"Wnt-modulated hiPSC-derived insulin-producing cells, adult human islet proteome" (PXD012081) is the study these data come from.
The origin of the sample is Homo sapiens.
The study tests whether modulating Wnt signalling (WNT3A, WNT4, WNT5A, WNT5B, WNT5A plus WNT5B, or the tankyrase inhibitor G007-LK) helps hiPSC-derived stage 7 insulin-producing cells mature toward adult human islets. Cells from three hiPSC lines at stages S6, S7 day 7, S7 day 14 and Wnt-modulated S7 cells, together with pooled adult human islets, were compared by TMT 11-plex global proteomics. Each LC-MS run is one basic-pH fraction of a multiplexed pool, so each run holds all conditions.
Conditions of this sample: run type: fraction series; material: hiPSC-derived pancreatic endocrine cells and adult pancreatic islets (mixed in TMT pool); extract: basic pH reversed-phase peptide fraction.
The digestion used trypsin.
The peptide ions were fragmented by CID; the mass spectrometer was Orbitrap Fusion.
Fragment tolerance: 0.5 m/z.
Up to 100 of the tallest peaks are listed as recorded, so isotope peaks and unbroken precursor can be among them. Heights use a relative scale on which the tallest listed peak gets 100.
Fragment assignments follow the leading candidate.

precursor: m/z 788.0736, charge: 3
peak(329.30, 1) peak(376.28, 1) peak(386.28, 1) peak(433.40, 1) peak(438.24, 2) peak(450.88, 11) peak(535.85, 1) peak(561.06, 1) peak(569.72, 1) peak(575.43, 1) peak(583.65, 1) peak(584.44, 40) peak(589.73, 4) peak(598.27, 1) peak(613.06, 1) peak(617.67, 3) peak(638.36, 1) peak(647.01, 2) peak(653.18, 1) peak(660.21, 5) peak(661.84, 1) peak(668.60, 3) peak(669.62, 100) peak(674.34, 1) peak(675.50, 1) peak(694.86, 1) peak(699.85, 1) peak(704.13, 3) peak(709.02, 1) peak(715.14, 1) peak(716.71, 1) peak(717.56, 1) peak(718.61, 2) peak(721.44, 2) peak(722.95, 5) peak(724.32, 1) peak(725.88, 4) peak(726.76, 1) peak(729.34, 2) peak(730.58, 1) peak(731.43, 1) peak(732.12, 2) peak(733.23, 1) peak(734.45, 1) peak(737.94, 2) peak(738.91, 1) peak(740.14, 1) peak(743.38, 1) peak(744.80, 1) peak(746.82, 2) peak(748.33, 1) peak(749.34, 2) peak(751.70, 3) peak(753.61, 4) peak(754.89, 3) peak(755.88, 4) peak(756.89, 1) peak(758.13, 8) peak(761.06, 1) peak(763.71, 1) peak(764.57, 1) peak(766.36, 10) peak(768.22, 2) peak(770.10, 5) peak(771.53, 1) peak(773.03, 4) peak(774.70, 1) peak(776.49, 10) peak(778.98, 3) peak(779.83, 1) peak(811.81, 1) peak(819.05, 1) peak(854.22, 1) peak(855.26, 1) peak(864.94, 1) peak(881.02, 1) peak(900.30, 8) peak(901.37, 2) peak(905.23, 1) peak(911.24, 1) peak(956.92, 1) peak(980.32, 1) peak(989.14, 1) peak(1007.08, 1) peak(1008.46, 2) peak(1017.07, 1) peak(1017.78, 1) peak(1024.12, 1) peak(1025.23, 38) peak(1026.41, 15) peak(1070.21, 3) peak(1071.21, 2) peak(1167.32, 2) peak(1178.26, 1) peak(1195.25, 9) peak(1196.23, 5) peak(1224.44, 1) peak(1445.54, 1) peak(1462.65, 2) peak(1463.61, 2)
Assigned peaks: 669.62: y12^2+, 584.44: y10^2+, 1025.23: b9, 1026.41: b9 isotope, 450.88: y7^2+, 1195.25: b11, 900.30: y7, 1196.23: b11 isotope, 660.21: y12-H2O^2+, 754.89: y14^2+, 1070.21: y9, 1462.65: b14, 1167.32: y10, 901.37: y7 isotope, 1071.21: y9 isotope, 1463.61: b14 isotope
Call: (tmt)-VGPP(ox)GSNGNP(ox)GPP(ox)GP(ox)P(ox)GPSGK(tmt) (0.60)